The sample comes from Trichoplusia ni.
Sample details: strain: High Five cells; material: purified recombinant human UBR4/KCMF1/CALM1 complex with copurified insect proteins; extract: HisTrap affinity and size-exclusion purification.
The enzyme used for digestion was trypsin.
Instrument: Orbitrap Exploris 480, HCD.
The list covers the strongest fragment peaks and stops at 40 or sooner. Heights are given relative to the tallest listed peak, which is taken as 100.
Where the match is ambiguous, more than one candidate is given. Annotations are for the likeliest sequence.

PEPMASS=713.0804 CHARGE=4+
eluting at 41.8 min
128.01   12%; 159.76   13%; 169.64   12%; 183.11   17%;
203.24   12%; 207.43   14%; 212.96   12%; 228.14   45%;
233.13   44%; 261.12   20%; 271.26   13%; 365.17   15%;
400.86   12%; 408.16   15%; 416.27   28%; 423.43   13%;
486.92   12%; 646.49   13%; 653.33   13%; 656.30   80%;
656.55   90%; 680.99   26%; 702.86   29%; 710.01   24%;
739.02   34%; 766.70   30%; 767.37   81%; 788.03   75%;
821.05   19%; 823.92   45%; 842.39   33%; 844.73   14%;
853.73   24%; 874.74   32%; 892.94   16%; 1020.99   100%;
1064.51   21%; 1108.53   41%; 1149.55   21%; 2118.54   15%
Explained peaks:
y4: 416.27
y11^2: 653.33
y12^2: 702.86
y13^2: 767.37
y14^2: 823.92
y17^2: 1020.99
y17^3: 680.99
y18^2: 1064.51
y18^3: 710.01
y19^3: 739.02
y20^3: 788.03
y21^3: 842.39
y22^3: 874.74
y22^4: 656.30
b2: 228.14
int PY-CO: 233.13
int PY: 261.12
int PYM[Oxidation]: 408.16
y22^4+i: 656.55
Peptide call: INPYM[Oxidation]SSPC[Carbamidomethyl]HIEVC[Carbamidomethyl]LSEREDAVAR - 0.90
Modifications: oxidation on M5, carbamidomethylation on C9 and carbamidomethylation on C14 | Calculated monoisotopic mass: 2848.2942 Da | Matched intensity: 71% | Protein match: Large ribosomal subunit protein uL22 (LOC113503318, A0A7E5WJV7) | Protein positions: 136-159 | Species: Trichoplusia ni | Measured neutral mass: 2848.292 Da | Residues the ladder does not order: I1-N2, P8-H10, C14-D20, A21-R24